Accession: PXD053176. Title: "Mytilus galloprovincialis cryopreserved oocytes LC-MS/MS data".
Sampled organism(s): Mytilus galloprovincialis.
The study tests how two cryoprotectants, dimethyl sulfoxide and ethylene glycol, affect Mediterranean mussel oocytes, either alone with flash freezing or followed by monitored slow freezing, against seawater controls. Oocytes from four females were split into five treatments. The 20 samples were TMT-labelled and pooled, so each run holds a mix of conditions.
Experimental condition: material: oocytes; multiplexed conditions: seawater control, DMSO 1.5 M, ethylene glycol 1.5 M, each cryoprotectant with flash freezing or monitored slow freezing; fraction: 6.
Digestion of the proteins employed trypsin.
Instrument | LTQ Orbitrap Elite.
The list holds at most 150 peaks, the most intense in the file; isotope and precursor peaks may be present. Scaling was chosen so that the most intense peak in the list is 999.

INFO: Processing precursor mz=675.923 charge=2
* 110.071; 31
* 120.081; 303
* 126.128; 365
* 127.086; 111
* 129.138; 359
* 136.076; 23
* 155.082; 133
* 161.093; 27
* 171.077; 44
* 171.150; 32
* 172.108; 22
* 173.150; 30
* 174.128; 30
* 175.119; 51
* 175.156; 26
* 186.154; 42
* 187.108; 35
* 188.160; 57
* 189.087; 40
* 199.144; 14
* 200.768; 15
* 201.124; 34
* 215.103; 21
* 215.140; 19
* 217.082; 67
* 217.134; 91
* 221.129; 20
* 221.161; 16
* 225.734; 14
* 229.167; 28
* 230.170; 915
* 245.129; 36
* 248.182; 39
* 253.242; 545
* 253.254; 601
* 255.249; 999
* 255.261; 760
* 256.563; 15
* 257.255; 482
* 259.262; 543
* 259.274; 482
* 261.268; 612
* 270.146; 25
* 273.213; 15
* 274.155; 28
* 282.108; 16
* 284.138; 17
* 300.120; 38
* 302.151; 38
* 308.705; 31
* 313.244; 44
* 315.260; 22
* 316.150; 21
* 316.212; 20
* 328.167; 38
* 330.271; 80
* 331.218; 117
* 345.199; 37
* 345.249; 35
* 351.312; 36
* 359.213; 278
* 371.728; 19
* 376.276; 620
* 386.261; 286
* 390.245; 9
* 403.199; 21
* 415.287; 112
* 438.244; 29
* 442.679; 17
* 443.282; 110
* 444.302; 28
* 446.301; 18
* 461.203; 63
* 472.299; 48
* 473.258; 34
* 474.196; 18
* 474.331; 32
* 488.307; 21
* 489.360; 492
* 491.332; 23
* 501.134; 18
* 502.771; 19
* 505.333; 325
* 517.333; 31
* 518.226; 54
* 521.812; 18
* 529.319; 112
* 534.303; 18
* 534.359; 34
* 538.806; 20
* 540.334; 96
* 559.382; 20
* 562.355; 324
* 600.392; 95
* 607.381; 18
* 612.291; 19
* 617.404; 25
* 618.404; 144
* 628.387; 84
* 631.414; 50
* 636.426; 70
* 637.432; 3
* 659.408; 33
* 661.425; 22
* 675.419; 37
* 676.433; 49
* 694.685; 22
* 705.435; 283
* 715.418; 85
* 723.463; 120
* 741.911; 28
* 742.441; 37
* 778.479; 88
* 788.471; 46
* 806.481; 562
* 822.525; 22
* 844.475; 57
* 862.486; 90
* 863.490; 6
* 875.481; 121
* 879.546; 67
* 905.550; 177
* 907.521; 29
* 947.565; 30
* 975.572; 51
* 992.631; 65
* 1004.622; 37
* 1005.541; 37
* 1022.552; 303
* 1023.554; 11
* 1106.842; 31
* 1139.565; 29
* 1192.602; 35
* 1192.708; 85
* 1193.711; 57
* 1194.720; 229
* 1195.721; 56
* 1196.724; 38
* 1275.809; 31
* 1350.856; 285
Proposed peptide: (+229.16)-EIGVSFIK(+229.16), probability 99%
Modified residues: a TMT 6/10/11-plex tag on the N-terminus and a TMT 6/10/11-plex tag on K8; Formula: C58[13C]8H109N11[15N]2O16; Monoisotopic mass: 1349.8324 Da; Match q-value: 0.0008; Protein: Alpha-N-acetylglucosaminidase (MGAL_10B084829, A0A8B6D2W7); Observed mass: 1349.831 Da
Assignments: imm(F) = 120.08 | tag reporter = 126.13 | tag reporter = 129.14 | intact tag = 230.17 | a1 = 331.22 | b1 = 359.21 | y1 = 376.28 | a2 = 444.30 | b2 = 472.30 | y7-NH3(2+) = 488.31 | y2 = 489.36 | b3 = 529.32 | a4 = 600.39 | b4 = 628.39 | y3 = 636.43 | y3 13C = 637.43 | b5 = 715.42 | y4 = 723.46 | y5 = 822.53 | b6-H2O = 844.48 | b6 = 862.49 | b6 13C = 863.49 | y6 = 879.55 | b7 = 975.57 | y7 = 992.63